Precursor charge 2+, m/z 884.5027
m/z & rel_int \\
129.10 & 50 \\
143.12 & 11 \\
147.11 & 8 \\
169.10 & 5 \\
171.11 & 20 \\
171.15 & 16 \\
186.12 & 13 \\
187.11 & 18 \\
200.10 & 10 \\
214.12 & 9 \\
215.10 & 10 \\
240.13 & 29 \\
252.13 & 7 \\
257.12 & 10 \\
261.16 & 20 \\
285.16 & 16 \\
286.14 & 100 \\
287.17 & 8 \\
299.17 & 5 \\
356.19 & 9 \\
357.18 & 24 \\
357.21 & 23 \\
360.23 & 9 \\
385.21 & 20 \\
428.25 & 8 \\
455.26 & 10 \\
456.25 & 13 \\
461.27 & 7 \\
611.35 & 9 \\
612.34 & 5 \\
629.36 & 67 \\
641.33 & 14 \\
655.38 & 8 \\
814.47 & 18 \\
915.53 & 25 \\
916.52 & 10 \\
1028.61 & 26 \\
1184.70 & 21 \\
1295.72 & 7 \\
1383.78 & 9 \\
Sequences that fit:
* VADVAQGVITGKPATVNK (confidence 99%)
Mods: none
Elemental formula: C77H134N22O25
Calculated monoisotopic mass: 1766.9890 Da
Precursor mass error: +1.0 ppm
Share of listed intensity explained: 87%
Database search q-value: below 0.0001
Organism: Neurospora crassa
Measured neutral mass: 1766.991 Da
Residues whose order the peaks leave open: V1-A2, G11-K12, P13-A14
Peaks accounted for:
- y1, 147.11
- y2, 261.16
- y3, 360.23
- y4, 461.27
- y6, 629.36
- y8, 814.47
- y9, 915.53
- y10, 1028.61
- y12, 1184.70
- b2, 171.11
- b3, 286.14
- b4, 385.21
- b5, 456.25
- b7, 641.33
- y1-H2O, 129.10
- y6-H2O, 611.35
- y6-NH3, 612.34
- y13-NH3, 1295.72
- a2, 143.12
- a4, 357.21
- a5, 428.25
- int. PA, 169.10
- int. GK, 186.12
- int. DV-CO, 187.11
- int. AQ, 200.10
- int. VN, 214.12
- int. DV, 215.10
- int. AQG, 257.12
- int. QGV, 285.16
- int. TGK, 287.17
- int. VAQ, 299.17
- int. VAQG, 356.19
- int. ADVA, 357.18

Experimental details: Biological source: Neurospora crassa. Recorded for this sample: strain: FGSC 2489; genotype: wild type; medium: Vogel's salts, pre-grown on 2% sucrose; treatment: cellobiose; dose: 0.5%; time: 2 minute. Digestion: trypsin. Note that the instrument was Q Exactive.